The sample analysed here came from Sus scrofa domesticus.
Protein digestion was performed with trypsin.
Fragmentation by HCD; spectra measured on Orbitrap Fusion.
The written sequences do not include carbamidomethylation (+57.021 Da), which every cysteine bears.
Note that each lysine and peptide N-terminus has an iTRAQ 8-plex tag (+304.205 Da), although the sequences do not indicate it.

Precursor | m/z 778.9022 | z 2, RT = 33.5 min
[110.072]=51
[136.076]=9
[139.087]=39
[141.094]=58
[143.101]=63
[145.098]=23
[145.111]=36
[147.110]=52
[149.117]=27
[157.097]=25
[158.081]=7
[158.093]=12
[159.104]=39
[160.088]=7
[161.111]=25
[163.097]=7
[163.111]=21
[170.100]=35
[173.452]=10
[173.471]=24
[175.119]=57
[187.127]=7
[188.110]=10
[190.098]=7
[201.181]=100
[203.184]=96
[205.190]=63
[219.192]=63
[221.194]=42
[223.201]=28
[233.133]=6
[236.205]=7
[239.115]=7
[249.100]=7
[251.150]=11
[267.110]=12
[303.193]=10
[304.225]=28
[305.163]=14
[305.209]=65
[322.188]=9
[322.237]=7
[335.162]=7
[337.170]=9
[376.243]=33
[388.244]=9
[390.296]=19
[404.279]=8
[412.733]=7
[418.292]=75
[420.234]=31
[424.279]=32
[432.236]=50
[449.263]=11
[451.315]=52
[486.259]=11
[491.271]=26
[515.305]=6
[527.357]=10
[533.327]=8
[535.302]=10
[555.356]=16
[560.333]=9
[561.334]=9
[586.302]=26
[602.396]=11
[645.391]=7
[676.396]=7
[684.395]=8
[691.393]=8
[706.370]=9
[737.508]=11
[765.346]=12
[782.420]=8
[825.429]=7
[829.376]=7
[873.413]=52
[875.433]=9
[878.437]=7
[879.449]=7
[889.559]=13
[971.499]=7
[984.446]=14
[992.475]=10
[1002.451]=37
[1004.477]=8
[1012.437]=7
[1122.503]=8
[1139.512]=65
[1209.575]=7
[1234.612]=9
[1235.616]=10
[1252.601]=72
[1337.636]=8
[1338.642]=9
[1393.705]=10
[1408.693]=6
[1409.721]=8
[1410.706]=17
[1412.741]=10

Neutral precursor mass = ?
The value is 1555.790 Da, the product of (m/z − 1.00728) and 2.

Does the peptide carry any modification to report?
No, there is none to report.

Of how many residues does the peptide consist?
It contains 10 residues.

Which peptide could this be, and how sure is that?
LHEGTEYTFR, 0.99

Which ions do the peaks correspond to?
b1 (418.292), y9 (1139.512), y1 (175.119), y7 (873.413), immonium H (110.072), y8 (1002.451), y4 (586.302), a1 (390.296), b2 (555.356), y2-NH3 (305.163), y8-H2O (984.446), y1-NH3 (158.093), b6++ (486.259), a2 (527.357), b8 (1235.616), immonium Y (136.076), y2 (322.188), y9-NH3 (1122.503), b3 (684.395), b5-H2O++ (412.733), b6 (971.499)